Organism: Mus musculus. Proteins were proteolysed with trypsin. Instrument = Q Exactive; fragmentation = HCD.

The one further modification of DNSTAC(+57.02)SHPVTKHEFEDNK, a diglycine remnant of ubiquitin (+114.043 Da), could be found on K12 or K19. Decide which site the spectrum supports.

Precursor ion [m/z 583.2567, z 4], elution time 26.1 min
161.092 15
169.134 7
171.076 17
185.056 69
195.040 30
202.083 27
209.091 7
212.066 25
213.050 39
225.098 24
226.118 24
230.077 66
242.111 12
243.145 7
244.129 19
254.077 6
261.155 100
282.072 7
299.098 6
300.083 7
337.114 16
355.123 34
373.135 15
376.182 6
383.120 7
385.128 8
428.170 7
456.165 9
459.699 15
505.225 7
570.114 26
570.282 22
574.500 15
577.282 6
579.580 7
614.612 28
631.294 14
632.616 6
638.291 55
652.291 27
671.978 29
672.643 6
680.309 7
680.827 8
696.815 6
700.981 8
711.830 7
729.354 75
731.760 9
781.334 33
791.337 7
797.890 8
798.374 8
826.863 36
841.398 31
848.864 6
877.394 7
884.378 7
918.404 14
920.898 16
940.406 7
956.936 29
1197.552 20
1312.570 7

The site turns out to be K12: DNSTAC(+57.02)SHPVTK(+114.04)HEFEDNK. The observation of y7(2+) at 459.699, y5 at 652.291 and y6 at 781.334 is consistent with K12 and inconsistent with K19.

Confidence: confident
Matched peaks: 261.155 -> y2, 376.182 -> y3, 505.225 -> y4, 652.291 -> y5, 781.334 -> y6, 918.404 -> y7, 459.699 -> y7(2+), 631.294 -> y9(2+), 680.827 -> y10(2+), 729.354 -> y11(2+), 797.890 -> y12(2+), 841.398 -> y13(2+), 614.612 -> y14(3+), 956.936 -> y15(2+), 638.291 -> y15(3+), 671.978 -> y16(3+), 700.981 -> y17(3+), 230.077 -> b2, 243.145 -> y2-18, 244.129 -> y2-17, 212.066 -> b2-18, 213.050 -> b2-17, 299.098 -> b3-18, 300.083 -> b3-17, 202.083 -> a2, 225.098 -> internal-SH, 385.128 -> internal-C(+57.02)SH, 456.165 -> internal-AC(+57.02)SH